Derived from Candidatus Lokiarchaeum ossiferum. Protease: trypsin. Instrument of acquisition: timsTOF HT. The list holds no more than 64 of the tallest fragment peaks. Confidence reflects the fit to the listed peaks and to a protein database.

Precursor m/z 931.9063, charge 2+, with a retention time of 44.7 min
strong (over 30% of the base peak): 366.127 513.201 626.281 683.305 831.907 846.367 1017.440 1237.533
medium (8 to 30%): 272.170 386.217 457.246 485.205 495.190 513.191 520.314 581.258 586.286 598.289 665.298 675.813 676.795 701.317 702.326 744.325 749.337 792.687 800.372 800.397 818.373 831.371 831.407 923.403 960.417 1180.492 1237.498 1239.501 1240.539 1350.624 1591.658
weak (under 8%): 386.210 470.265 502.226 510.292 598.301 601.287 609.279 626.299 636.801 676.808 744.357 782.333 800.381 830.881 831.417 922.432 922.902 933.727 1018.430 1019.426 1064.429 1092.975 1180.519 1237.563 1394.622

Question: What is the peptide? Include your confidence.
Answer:
- SDYFLGYGC(+57.02)VDEANPR | confident

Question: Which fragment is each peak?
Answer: y9 1017.440, b5 626.281, y11 1237.533, b6 683.305, b4 513.201, b7 846.367, b3 366.127, y8 960.417, y2 272.170, y7 800.397, y12^2 675.813, a7 818.373, y13^2 749.337, y10 1180.492, b4-H2O 495.190, a5 598.289, y4 457.246, prec-NH3^2 923.403, b6-H2O 665.298, y6 701.317, a4 485.205, y3 386.217, y12 1350.624, b14 1591.658, y5 586.286, prec-H2O^2 922.902, y14^2 830.881